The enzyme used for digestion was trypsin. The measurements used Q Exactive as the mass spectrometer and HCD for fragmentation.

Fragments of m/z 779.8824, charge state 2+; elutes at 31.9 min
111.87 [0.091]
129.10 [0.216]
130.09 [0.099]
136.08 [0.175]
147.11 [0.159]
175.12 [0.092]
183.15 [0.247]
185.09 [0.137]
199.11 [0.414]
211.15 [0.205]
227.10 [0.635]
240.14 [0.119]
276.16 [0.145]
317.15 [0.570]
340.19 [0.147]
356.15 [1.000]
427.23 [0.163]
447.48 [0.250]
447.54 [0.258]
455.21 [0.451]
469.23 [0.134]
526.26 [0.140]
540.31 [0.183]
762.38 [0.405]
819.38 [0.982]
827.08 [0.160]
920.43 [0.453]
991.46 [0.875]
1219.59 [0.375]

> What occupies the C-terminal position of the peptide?
Lysine, i.e. K.

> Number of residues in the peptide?
Residue count: 14.

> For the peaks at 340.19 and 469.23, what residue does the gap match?
The spacing comes out at 129.04. That corresponds to glutamate (E), residue mass 129.04.

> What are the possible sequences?
1. LPEEVATPTTDEEK: 0.99

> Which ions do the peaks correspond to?
147.11 -> y1 | 276.16 -> y2 | 819.38 -> y7 | 920.43 -> y8 | 991.46 -> y9 | 1219.59 -> y11 | 211.15 -> b2 | 340.19 -> b3 | 469.23 -> b4 | 129.10 -> y1-H2O | 130.09 -> y1-NH3 | 183.15 -> a2 | 199.11 -> int TP | 227.10 -> int PE | 356.15 -> int PEE | 455.21 -> int PEEV | 526.26 -> int PEEVA

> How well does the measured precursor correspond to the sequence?
m/z (calc) = 779.8778; error = +5.9 ppm.